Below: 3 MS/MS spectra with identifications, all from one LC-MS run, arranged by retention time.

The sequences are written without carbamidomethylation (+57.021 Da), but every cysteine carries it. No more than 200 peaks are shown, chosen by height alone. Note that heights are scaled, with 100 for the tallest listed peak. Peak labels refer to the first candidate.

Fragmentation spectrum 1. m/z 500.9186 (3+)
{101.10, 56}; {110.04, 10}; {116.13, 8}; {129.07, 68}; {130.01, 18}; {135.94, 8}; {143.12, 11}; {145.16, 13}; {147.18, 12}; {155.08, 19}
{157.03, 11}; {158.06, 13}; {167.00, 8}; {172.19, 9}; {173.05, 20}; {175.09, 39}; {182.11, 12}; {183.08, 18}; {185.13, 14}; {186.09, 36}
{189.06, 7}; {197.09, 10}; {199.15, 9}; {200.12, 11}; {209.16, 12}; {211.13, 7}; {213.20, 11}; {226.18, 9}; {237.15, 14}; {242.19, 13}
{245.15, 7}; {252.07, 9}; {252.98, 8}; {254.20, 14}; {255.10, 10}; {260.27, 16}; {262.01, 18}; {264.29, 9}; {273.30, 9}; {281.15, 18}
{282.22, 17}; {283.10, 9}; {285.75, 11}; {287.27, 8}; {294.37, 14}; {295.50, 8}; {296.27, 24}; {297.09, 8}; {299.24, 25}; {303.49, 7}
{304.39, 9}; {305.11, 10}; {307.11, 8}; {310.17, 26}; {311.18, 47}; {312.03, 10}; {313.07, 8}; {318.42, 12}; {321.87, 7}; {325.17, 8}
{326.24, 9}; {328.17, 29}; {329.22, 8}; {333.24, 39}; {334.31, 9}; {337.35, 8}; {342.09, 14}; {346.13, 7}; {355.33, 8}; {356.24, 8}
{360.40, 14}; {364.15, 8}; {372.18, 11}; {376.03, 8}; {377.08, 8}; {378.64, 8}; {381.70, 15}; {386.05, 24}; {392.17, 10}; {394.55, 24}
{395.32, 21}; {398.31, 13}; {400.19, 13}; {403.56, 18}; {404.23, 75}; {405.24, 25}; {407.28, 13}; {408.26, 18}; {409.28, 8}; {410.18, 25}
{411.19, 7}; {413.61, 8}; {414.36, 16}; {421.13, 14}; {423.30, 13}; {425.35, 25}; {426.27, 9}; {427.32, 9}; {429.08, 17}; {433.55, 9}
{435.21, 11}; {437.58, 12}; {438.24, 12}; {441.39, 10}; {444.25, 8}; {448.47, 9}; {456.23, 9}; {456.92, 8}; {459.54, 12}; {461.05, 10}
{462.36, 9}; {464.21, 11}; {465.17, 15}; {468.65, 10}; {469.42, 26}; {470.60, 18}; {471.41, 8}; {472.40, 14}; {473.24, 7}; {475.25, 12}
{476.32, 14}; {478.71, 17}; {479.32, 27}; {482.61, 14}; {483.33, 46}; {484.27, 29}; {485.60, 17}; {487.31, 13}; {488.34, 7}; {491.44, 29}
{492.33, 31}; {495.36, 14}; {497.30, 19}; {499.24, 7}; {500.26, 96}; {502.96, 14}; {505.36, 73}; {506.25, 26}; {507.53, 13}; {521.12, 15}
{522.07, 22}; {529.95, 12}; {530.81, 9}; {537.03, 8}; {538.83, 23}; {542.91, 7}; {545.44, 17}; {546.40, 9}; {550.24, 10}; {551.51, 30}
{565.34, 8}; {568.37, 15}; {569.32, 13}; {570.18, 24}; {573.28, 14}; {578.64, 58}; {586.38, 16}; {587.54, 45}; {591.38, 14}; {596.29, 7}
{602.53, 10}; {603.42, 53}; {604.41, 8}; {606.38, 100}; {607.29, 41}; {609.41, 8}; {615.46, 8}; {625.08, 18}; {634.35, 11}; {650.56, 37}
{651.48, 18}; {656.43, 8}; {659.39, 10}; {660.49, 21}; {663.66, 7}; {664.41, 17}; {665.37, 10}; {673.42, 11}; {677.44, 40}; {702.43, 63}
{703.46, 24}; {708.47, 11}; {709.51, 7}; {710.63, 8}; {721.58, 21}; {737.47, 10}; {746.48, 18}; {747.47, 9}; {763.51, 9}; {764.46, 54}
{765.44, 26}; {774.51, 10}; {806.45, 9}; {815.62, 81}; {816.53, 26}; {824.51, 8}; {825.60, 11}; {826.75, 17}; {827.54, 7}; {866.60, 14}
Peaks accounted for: a1 101.10, a2 172.19, y1 175.09, b2 200.12, y2-NH3 245.15, b3-NH3 311.18, b3 328.17, y3 333.24, y4 404.23, y4 iso1 405.24, b4 425.35, b4 iso1 426.27, y5 505.36, y5 iso1 506.25, y11^2 538.83, y12^2 587.54, y6 606.38, y6 iso1 607.29, b6 609.41, y7 677.44, b7 737.47, y8 764.46, y8 iso1 765.44, b8 824.51
Peptide candidates:
1) QAQPPSQSATTAASR: 99%
Chemical formula: C60H101N21O24 | Species: Toxoplasma gondii

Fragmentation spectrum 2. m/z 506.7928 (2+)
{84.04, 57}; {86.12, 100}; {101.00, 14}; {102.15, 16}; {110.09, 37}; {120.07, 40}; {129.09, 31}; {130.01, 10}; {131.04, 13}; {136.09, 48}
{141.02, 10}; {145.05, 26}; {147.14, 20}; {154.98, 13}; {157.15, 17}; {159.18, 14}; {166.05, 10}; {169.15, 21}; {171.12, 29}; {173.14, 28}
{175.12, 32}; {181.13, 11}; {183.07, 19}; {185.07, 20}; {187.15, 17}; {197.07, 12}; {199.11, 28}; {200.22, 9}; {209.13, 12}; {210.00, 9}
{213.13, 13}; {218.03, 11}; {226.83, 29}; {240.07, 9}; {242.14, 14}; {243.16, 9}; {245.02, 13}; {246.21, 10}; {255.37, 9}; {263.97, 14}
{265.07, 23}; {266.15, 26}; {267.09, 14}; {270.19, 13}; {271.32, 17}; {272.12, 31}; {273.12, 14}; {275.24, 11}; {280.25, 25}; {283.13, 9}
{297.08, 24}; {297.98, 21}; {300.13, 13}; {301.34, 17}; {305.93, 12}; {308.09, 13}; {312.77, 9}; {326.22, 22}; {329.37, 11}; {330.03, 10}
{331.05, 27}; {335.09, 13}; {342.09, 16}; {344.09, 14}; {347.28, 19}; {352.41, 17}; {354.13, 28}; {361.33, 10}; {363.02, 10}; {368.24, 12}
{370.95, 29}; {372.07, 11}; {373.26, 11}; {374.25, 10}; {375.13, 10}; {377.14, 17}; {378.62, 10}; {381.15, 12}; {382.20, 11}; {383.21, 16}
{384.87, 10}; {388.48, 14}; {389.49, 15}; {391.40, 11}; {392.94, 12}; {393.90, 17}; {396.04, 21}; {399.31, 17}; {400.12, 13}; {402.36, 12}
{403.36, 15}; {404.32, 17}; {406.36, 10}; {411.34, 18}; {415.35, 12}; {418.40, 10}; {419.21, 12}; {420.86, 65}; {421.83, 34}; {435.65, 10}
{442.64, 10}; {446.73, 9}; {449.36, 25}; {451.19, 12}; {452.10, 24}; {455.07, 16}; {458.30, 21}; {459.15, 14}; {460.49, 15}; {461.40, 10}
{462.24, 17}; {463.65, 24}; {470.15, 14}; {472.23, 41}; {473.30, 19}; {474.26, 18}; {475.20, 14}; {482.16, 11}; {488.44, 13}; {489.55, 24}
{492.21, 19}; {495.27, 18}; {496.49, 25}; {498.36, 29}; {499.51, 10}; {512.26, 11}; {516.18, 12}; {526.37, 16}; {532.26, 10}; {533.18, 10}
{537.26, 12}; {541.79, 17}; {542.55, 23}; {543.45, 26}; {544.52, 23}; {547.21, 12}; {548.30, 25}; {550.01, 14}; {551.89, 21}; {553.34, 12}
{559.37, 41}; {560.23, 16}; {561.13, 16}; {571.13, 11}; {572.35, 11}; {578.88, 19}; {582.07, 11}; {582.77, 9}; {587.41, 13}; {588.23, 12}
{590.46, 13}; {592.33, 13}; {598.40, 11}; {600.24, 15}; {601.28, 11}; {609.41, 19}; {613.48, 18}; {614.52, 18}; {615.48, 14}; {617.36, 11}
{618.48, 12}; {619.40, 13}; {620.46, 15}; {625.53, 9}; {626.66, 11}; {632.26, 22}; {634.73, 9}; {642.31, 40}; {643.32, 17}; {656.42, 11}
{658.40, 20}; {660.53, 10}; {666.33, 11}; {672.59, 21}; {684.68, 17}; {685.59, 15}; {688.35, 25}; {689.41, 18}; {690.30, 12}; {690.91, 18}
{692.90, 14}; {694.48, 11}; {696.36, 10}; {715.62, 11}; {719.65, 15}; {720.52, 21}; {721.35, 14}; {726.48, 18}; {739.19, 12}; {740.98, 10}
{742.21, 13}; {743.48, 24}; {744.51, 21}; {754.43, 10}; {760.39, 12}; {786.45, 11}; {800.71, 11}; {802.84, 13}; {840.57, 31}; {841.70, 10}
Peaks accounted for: imm. L/I 86.12, a2 145.05, b2 173.14, y1 175.12, a3 242.14, b3 270.19, y5^2 272.12, y8^2 420.86, y4 472.23, y5 543.45, y6 642.31, y6 iso1 643.32, y7 743.48, y8 840.57, y8 iso1 841.70
Peptide candidates:
1) TAPTVAPSLR: 99%
Chemical formula: C44H77N13O14 | Species: Toxoplasma gondii

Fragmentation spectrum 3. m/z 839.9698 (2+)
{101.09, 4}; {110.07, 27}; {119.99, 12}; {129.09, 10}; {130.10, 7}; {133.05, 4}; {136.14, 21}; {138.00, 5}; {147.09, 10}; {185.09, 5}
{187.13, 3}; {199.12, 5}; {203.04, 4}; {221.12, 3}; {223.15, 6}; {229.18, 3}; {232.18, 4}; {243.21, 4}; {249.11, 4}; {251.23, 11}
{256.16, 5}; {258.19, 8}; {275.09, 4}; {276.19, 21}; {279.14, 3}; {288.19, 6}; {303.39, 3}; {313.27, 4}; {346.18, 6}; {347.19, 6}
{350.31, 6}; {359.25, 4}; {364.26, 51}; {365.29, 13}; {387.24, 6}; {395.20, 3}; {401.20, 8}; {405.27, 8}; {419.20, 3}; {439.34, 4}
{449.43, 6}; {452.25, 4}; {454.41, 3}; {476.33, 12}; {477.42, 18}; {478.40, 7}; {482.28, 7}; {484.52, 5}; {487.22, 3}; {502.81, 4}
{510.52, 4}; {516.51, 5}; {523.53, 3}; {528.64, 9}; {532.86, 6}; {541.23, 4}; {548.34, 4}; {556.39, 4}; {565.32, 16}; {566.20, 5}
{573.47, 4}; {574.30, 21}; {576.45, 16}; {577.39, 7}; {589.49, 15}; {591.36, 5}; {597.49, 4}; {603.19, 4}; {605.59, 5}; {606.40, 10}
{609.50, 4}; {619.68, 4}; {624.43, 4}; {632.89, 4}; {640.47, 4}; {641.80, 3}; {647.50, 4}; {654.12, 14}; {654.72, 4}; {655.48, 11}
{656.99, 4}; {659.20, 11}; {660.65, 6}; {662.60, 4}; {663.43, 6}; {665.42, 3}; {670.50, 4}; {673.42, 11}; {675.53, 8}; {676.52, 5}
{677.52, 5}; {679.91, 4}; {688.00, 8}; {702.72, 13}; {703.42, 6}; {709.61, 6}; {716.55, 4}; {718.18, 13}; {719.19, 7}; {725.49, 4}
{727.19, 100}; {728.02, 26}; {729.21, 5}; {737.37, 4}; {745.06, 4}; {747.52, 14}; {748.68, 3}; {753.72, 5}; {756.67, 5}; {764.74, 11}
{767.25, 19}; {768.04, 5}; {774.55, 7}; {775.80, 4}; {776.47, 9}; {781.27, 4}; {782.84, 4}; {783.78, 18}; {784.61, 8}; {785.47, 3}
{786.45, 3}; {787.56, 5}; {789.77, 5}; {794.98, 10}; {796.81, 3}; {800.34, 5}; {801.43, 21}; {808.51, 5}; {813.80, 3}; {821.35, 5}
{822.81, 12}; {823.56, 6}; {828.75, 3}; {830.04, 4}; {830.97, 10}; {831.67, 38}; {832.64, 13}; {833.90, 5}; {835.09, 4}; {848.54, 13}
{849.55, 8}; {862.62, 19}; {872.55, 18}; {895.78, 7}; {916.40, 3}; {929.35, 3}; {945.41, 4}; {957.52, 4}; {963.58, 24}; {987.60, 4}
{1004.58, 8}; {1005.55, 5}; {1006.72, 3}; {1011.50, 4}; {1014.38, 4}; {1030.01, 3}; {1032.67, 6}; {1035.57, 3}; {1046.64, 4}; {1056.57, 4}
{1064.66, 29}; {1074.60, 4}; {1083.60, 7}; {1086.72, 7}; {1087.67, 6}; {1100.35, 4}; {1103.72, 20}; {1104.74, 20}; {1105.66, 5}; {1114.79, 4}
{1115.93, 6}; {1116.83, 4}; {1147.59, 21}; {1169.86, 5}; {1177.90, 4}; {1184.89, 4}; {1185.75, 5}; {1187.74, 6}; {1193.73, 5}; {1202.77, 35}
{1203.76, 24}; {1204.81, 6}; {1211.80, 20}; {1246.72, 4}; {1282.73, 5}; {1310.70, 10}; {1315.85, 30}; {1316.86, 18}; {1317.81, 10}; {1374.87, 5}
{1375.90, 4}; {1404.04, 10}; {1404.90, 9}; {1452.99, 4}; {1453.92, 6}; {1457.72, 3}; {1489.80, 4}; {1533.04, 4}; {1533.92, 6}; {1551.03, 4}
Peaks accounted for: imm. H 110.07, y1 147.09, y2-H2O 258.19, y2 276.19, b3 364.26, b3 iso1 365.29, y3-H2O 387.24, y3 405.27, a4 449.43, b4 477.42, b4 iso1 478.40, y4-NH3 548.34, y4 565.32, y4 iso1 566.20, b5 576.45, b5 iso1 577.39, b6 675.53, b12^2 702.72, y12^2 727.19, b13^2 767.25, y13^2 783.78, p-H2O^2 830.97, y7 848.54, y7 iso1 849.55, y8 1004.58, y8 iso1 1005.55, y9 1103.72, b10 1114.79, y10 1202.77, y10 iso1 1203.76, y11 1315.85, y11 iso1 1316.86
Peptide candidates:
1) LLHLVVRPSVCEEK: 99%
Chemical formula: C74H127N21O21S | Species: Toxoplasma gondii

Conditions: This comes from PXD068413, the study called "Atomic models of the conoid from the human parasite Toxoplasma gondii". The sample material stems from Toxoplasma gondii. The peptides come from proteins digested with trypsin. These spectra were measured on Orbitrap Eclipse. Fragments were measured at unit resolution, so match them within 0.5 m/z.